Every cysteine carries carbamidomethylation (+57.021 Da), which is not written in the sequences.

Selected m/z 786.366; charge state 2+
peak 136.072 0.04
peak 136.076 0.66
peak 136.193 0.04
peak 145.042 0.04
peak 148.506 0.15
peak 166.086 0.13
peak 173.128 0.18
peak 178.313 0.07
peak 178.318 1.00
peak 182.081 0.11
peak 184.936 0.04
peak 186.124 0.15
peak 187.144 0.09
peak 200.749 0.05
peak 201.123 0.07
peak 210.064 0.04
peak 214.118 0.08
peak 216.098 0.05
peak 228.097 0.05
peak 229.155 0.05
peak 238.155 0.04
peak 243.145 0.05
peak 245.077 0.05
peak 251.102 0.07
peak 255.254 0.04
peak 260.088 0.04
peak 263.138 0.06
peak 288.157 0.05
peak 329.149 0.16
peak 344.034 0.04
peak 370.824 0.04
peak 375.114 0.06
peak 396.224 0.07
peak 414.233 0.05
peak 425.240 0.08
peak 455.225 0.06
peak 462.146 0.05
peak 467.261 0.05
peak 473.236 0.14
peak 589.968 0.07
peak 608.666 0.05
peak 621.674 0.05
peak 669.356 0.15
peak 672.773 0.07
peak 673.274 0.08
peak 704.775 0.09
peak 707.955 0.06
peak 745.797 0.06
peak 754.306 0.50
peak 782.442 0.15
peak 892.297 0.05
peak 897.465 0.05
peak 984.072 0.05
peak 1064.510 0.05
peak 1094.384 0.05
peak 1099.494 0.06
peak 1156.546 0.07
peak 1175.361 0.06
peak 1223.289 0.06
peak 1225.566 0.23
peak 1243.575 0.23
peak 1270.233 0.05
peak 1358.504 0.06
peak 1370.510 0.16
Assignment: KNTEPVLDSDGSYF [99%]
Monoisotopic mass: 1570.7151 Da
Intensity explained: 34%
Bond coverage: 8 of 13
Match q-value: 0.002
Order not fixed by the main ion series: K1-N2, T3-E4, P5-V6, S9-G11
Ion assignments:
136.076: imm Y
166.086: y1
243.145: b2
260.088: SDG internal
329.149: y2
375.114: DSDG internal
425.240: PVLD internal
455.225: b4-H2O
473.236: b4
669.356: b6
782.442: b7
897.465: b8
1099.494: y10
1156.546: b11
1225.566: b12-H2O
1243.575: b12

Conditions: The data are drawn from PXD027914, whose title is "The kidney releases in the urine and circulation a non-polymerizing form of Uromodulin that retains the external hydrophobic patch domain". The sample material stems from Homo sapiens. Sample details: method: Orbitrap Fusion Lumos, chymotrypsin digest, EThcD. Digestion of the proteins employed chymotrypsin. How were the ions fragmented? By HCD.